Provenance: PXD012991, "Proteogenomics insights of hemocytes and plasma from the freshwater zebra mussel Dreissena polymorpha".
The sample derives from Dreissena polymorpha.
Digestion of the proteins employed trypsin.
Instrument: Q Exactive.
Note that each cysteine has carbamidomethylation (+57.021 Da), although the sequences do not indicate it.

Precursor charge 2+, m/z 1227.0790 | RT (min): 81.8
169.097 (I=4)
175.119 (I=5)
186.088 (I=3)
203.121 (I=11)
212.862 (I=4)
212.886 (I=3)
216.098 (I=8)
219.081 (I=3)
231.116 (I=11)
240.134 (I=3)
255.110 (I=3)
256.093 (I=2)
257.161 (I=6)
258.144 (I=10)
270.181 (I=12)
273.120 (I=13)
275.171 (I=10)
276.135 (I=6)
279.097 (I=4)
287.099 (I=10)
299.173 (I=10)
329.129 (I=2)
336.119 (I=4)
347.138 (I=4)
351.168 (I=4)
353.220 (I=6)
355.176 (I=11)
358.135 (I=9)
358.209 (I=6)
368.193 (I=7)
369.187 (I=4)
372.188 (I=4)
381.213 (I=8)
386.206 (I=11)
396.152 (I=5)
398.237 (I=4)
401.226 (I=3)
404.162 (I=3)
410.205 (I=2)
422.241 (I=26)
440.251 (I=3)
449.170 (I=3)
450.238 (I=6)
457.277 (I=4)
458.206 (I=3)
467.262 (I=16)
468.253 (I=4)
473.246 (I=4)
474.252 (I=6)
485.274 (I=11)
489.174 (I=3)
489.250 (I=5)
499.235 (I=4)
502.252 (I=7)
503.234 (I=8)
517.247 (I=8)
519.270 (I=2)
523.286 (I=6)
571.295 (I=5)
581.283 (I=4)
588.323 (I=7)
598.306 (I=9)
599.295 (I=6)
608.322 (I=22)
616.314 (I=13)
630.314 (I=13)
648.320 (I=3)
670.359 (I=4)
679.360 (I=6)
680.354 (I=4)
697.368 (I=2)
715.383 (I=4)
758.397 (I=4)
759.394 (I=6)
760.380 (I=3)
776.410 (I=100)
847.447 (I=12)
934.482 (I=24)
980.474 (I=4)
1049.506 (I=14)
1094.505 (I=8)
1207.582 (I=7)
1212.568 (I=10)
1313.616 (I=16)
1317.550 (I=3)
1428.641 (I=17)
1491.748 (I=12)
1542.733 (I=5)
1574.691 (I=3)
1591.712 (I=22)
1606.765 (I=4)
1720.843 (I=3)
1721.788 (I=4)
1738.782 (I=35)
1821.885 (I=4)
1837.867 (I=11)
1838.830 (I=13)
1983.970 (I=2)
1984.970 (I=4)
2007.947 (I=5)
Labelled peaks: {"776.410": "y6", "1738.782": "y14", "422.241": "y3", "934.482": "y8", "1591.712": "y13", "608.322": "y4", "1428.641": "y12", "1313.616": "y11", "1049.506": "y9", "273.120": "int(SQG)", "616.314": "b6", "847.447": "y7", "270.181": "int(GLV)", "386.206": "int(SQGL)", "231.116": "b2", "355.176": "int(PAW)", "1837.867": "y15", "203.121": "a2", "1212.568": "y10", "299.173": "int(QGL)", "258.144": "y2-NH3", "275.171": "y2", "598.306": "b6-H2O", "216.098": "int(SQ)", "503.234": "b5", "588.323": "a6", "759.394": "y6-NH3", "679.360": "y5", "257.161": "y2-H2O", "276.135": "int(FQ)", "599.295": "b6-NH3", "2007.947": "y17", "715.383": "b7", "279.097": "int(YD)", "347.138": "int(MSQ)", "169.097": "int(AP)", "240.134": "int(APA)", "404.162": "int(MSQG)", "186.088": "int(QG)", "1574.691": "y13-NH3", "219.081": "int(MS)", "255.110": "int(SQG-H2O)", "329.129": "int(MSQ-H2O)", "410.205": "int(VFY)", "697.368": "b7-H2O"}
Leading candidate: VMSQGLVFYDTYDSAPAWFQK (very strong)
Precursor error: +1.0 ppm; Bonds covered: 17 of 20; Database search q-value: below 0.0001; Residues whose order the peaks leave open: V1-M2, S3-Q4, Q20-K21